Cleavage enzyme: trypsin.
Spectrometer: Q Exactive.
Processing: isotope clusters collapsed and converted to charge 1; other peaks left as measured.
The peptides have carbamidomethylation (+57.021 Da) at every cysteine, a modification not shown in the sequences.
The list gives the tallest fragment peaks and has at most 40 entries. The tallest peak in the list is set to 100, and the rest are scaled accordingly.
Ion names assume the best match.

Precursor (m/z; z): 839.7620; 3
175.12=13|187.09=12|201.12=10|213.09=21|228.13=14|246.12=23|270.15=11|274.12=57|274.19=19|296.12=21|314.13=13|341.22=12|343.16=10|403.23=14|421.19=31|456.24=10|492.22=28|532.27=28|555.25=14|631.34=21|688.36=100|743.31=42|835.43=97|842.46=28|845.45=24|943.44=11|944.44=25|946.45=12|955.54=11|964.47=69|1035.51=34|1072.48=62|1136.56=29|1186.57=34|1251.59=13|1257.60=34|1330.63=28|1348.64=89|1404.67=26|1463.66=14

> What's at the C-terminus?
Arginine, R.

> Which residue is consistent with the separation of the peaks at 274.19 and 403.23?
Observed difference: 129.04. Matching residue: glutamate (E). Residue mass: 129.04.

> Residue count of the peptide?
Residue count: 23.

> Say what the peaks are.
{"175.12": "y1", "201.12": "b2", "213.09": "int(DP)", "228.13": "int(NL)", "270.15": "b3-18", "274.19": "y2", "296.12": "int(PDT-18)", "314.13": "int(PDT)", "341.22": "int(NLI)", "343.16": "int(LDN)", "403.23": "y3", "456.24": "int(LDNL)", "532.27": "y4", "631.34": "y5", "688.36": "y6", "835.43": "y7", "842.46": "b8", "946.45": "y8-18", "955.54": "b9", "964.47": "y8", "1035.51": "y9", "1136.56": "y10", "1251.59": "y11", "1330.63": "y12-18", "1348.64": "y12", "1463.66": "y13"}

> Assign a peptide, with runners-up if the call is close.
VTSVLDNLIVDPDTAEFGVEEVR
Reliability: 99%
Also possible: none close

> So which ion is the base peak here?
For m/z 688.36, the assignment is y6: the last 6 residues (GVEEVR), charge 1+.

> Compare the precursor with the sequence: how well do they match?
Calculated m/z: 839.7621; error: -0.2 ppm.

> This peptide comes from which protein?
DZF domain-containing protein (NEMVEDRAFT_v1g123730, A7SMG3), residues 27 to 49.